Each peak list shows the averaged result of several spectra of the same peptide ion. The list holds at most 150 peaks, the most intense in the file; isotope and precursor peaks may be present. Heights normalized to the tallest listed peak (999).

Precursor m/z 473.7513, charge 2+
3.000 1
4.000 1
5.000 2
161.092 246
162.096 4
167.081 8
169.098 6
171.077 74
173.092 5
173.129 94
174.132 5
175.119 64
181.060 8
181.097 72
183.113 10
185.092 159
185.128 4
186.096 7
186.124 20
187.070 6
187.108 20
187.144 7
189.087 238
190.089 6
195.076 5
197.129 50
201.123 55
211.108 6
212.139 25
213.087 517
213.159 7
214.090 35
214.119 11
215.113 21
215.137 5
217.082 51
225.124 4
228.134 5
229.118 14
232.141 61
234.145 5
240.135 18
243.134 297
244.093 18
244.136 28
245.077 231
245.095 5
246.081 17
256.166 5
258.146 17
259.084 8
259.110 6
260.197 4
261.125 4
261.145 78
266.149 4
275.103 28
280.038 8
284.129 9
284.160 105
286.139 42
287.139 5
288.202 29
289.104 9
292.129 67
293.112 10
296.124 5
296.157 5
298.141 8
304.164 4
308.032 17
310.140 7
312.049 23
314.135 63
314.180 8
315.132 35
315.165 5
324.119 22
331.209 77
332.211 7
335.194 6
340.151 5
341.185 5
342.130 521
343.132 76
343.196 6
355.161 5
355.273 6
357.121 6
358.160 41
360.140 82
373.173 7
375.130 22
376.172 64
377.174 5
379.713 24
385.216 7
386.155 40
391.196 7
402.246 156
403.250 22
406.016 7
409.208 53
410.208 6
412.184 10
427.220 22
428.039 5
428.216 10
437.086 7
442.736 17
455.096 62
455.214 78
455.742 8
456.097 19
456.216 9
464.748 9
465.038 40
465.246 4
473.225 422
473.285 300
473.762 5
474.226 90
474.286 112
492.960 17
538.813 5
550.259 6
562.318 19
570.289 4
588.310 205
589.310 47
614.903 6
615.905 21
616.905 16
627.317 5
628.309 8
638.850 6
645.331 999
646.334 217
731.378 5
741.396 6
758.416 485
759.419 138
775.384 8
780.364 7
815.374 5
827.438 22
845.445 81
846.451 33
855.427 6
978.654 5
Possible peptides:
1) TSLGDAAVGR [secure]
Theoretical neutral mass: 945.4880 Da
Bonds covered: 8 of 9
Protein: Ribose-phosphate pyrophosphokinase (prs, P0A717)
Position in protein: 25-34
Taxon: Escherichia coli
Order not fixed by the main ion series: D5-A6
Marked peaks: a2 at 161.092 | a2 isotope at 162.096 | b2-H2O at 171.077 | SL-CO internal at 173.129 | SL-CO internal isotope at 174.132 | y1 at 175.119 | SL-H2O internal at 183.113 | DA internal at 187.070 | b2 at 189.087 | b2 isotope at 190.089 | SL internal at 201.123 | y2-NH3 at 215.113 | AVG internal at 228.134 | y2 at 232.141 | SLG-H2O internal at 240.135 | GDA internal at 244.093 | GDA internal isotope at 245.095 | SLG internal at 258.146 | b3-H2O at 284.160 | LGD internal at 286.139 | LGD internal isotope at 287.139 | y3-NH3 at 314.180 | GDAA internal at 315.132 | y3 at 331.209 | y3 isotope at 332.211 | b4-H2O at 341.185 | SLGD internal at 373.173 | y8++ at 379.713 | y4-NH3 at 385.216 | y4 at 402.246 | y4 isotope at 403.250 | precursor-H2O++ at 464.748 | precursor-H2O++ isotope at 465.246 | y6 at 588.310 | y6 isotope at 589.310 | y7-H2O at 627.317 | y7-NH3 at 628.309 | y7 at 645.331 | y7 isotope at 646.334 | y8-NH3 at 741.396 | y8 at 758.416 | y8 isotope at 759.419 | y9-H2O at 827.438 | y9 at 845.445 | y9 isotope at 846.451

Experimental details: The sample was prepared from Escherichia coli. The data were collected using HCD fragmentation.